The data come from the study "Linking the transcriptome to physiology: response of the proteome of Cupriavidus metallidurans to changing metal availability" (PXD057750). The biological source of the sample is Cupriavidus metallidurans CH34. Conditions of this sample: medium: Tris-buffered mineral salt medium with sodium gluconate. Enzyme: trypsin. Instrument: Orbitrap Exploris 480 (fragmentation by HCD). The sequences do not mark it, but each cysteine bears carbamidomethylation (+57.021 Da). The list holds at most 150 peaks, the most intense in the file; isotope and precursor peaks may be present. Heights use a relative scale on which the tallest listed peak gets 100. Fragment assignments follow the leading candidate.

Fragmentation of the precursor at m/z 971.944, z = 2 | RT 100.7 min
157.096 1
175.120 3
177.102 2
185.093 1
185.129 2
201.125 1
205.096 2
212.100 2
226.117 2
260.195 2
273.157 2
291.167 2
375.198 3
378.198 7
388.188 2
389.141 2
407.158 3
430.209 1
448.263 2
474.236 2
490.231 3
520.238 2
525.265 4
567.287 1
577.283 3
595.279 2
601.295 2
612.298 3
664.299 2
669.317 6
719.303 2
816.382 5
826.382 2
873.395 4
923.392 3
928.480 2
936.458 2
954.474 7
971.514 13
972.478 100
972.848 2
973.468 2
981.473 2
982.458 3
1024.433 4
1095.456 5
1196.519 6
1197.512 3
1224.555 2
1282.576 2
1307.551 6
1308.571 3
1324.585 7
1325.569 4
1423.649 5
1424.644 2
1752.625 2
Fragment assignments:
175.120 y1
177.102 a2
201.125 int. SL
205.096 b2
375.198 y3
389.141 b4-H2O
407.158 b4
490.231 y4
520.238 b5
601.295 b6-H2O
719.303 y6
923.392 y8
1024.433 y9
1095.456 y10
1196.519 y11
1307.551 y12-NH3
1324.585 y12
1423.649 y13
1424.644 y13 13C
Matches:
- GFDSLVQTATGFNDDEAR (high)
Modified residues: none
Elemental formula: C82H123N23O32
Monoisotopic mass: 1941.8704 Da
Backbone bonds with an ion: 12 of 17
From protein: Acyl-CoA transferase/carnitine dehydratase (Rmet_0819, Q1LQ71)
Position in protein: 345-362
Taxon: Cupriavidus metallidurans
Precursor neutral mass: 1941.873 Da
Residues the ladder does not order: G1-F2, D3-S4, G11-F12, N13-D14, E16-A17